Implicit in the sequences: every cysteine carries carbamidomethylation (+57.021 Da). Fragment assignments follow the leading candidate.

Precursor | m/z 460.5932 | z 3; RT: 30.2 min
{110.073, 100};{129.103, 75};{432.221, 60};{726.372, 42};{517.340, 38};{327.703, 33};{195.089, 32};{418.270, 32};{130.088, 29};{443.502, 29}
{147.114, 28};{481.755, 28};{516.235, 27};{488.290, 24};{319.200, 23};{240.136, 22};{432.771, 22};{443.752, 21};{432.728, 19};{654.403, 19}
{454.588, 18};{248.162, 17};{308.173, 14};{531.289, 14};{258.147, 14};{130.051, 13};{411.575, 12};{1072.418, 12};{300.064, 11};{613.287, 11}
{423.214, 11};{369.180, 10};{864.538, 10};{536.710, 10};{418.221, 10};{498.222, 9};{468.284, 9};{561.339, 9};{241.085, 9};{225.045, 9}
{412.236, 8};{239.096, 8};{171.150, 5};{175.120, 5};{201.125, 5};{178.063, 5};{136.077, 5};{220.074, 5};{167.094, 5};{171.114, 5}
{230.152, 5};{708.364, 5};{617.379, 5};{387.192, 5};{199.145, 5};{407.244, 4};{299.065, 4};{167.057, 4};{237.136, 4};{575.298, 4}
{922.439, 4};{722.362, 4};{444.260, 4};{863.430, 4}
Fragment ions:
147.114  y1
248.162  y2
319.200  y3
418.270  y4
517.340  y5
654.403  y6
327.703  y6²⁺
864.538  y8
432.771  y8²⁺
561.339  y10²⁺
130.051  b1
387.192  b3
516.235  b4
613.287  b5
726.372  b6
863.430  b7
432.221  b7²⁺
481.755  b8²⁺
531.289  b9²⁺
129.103  y1-H2O
130.088  y1-NH3
230.152  y2-H2O
201.125  y4-NH3²⁺
488.290  y9-H2O²⁺
241.085  b2-H2O
369.180  b3-H2O
498.222  b4-H2O
708.364  b6-H2O
423.214  b7-H2O²⁺
454.588  prec-H2O³⁺
171.114  internal VA
171.150  internal VV-CO
199.145  internal VV
237.136  internal HV
240.136  internal EK-H2O
258.147  internal EK
407.244  internal HVVA
468.284  internal KEPL
617.379  internal PLHVVA
110.073  imm H
Match: [+42.0106]-SEKEPLHVVATK (prob. 99%)
Elemental formula: C61H102N16O20; Calculated monoisotopic mass: 1378.7456 Da; Precursor error: +8.8 ppm; Share of listed intensity explained: 77%; Bonds covered: 11 of 11; From protein: Protein THEMIS (THEMIS, Q8N1K5); Location: 360-371; Species: Homo sapiens; Observed mass: 1378.758 Da; Order not shown by the fragments: none

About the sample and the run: Biological source: Homo sapiens. Proteins were subjected to digestion with trypsin. Fragmented by HCD.